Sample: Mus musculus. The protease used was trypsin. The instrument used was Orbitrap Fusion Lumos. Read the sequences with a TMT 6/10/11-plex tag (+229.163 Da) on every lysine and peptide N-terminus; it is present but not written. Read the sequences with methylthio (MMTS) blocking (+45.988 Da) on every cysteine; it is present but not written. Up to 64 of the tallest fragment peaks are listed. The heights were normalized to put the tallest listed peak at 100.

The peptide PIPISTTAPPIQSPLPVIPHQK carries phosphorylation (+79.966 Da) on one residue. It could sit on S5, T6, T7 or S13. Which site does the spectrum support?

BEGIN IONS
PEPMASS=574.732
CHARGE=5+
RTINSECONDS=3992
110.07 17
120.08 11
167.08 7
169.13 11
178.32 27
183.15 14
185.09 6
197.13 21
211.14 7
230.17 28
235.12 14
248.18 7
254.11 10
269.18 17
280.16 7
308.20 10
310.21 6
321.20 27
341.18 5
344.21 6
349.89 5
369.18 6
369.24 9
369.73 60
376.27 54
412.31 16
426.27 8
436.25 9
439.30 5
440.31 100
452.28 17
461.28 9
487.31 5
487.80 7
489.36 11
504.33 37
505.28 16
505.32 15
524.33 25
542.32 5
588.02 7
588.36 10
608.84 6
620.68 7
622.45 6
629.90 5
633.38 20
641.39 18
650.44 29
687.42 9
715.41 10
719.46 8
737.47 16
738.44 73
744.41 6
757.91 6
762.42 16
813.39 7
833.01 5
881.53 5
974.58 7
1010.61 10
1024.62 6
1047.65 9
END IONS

The site turns out to be S13: PIPISTTAPPIQS(ph)PLPVIPHQK. A modification at S13 accounts for y14 3+ at 620.68 and b8 at 1010.61, whereas one at T7 does not. Looking at y14 3+ at 620.68 and b8 at 1010.61, the match is with S13, not with T6. Ion(s) y14 3+ at 620.68, b5 at 737.47 and b8 at 1010.61: match for S13, no match for S5.

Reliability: highly likely
Labelled peaks:
440.31  b2
738.44  y4
369.73  y4 2+
376.27  y1
504.33  y2
650.44  b4
230.17  whole tag
321.20  y3 2+
524.33  y7 2+
197.13  internal PV
641.39  y3
110.07  H immonium
412.31  a2
737.47  b5
235.12  internal PH
183.15  internal IP-CO
169.13  internal PV-CO
1010.61  b8
308.20  internal PPI
1047.65  y7
436.25  internal PPIQ
719.46  b5-H2O
426.27  y5 2+
620.68  y14 3+
211.14  internal IP
622.45  a4
310.21  internal LPV
833.01  y13-H3PO4 2+
881.53  y14-H3PO4 2+
349.89  y7 3+
487.31  y2-NH3